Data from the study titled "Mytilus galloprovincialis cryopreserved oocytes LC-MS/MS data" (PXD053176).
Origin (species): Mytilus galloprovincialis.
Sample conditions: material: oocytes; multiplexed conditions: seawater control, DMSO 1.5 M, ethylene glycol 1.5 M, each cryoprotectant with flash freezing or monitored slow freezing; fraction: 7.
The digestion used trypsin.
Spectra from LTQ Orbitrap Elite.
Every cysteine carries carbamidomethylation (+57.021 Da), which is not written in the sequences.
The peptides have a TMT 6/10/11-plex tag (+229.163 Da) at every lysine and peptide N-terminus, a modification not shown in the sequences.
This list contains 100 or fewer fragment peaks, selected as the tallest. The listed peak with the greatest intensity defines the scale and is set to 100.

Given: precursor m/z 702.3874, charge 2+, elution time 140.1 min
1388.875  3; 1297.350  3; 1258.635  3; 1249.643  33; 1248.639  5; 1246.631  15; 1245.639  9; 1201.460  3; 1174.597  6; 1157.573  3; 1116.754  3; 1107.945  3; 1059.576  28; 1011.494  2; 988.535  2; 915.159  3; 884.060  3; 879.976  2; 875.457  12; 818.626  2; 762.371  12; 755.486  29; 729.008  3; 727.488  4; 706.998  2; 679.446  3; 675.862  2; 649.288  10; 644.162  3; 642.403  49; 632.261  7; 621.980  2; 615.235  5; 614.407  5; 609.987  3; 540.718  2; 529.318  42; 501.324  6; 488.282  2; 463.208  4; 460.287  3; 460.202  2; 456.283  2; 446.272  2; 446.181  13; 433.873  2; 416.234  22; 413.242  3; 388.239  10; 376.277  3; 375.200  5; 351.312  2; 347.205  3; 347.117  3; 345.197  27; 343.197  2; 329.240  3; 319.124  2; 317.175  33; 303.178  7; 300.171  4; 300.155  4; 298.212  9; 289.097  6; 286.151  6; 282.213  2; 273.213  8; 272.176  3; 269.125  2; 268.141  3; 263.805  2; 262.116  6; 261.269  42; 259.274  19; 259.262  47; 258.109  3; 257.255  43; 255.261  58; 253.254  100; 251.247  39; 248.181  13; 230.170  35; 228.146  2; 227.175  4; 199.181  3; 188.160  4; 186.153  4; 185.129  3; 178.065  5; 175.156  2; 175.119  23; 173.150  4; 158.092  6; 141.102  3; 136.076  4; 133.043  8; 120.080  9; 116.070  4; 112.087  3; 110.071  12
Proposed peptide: DALLLWCQR (prob. 99%)
Mods: only the fixed ones; Chemical formula: C60[13C]4H103N16[15N]O16S; Precursor mass error: +0.6 ppm; Explained intensity: 36%; Bond coverage: 8 of 8; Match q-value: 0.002; Measured neutral mass: 1402.760 Da; Residues whose order the peaks leave open: none
Fragment assignments:
112.087,imm(R-NH3)
133.043,imm(C(cam))
158.092,y(1)-NH3
175.119,y(1)
230.170,intact tag
286.151,y(2)-NH3
298.212,internal ALL
303.178,y(2)
345.197,b(1)
388.239,a(2)
416.234,b(2)
446.181,y(3)-NH3
460.202,internal LWC
463.208,y(3)
501.324,a(3)
529.318,b(3)
614.407,a(4)
632.261,y(4)-NH3
642.403,b(4)
649.288,y(4)
727.488,a(5)
755.486,b(5)
762.371,y(5)
875.457,y(6)
988.535,y(7)
1059.576,y(8)